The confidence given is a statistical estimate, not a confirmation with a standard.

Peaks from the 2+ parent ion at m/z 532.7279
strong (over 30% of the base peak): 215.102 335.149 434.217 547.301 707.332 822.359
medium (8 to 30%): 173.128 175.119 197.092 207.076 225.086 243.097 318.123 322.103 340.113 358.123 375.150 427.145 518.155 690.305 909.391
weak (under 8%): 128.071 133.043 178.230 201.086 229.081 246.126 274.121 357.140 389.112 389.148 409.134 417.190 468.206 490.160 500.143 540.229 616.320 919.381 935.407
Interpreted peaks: 175.119 [y1] | 335.149 [y2] | 434.217 [y3] | 547.301 [y4] | 707.332 [y5] | 822.359 [y6] | 909.391 [y7] | 243.097 [b2] | 358.123 [b3] | 518.155 [b4] | 318.123 [y2-17] | 417.190 [y3-17] | 690.305 [y5-17] | 225.086 [b2-18] | 340.113 [b3-18] | 500.143 [b4-18] | 128.071 [a1] | 215.102 [a2] | 490.160 [a4] | 246.126 [int(C[+57.0215]L-28)] | 274.121 [int(C[+57.0215]L)] | 389.148 [int(DC[+57.0215]L)] | 133.043 [immonium C(cam)]
Call: [+26.0157]-ESDC[+57.0215]LVC[+57.0215]R
P(correct): 0.90
Monoisotopic mass: 1063.4427 Da | Matched intensity: 83% | Protein: Epidermal growth factor receptor (EGFR, P00533) | Location: 245-252 | Order not fixed by the main ion series: none

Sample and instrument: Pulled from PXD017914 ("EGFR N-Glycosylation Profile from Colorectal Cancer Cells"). Taxonomy: Homo sapiens. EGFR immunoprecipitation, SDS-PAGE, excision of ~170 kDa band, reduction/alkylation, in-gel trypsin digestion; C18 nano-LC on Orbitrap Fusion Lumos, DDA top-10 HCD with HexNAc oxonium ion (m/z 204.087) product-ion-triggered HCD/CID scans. Recorded for this sample: material: EGFR immunoprecipitate from colorectal cancer cells (in-gel digest); extract: EGFR immunoprecipitation, ~170 kDa gel band. For digestion, trypsin was used. Fragmentation: HCD.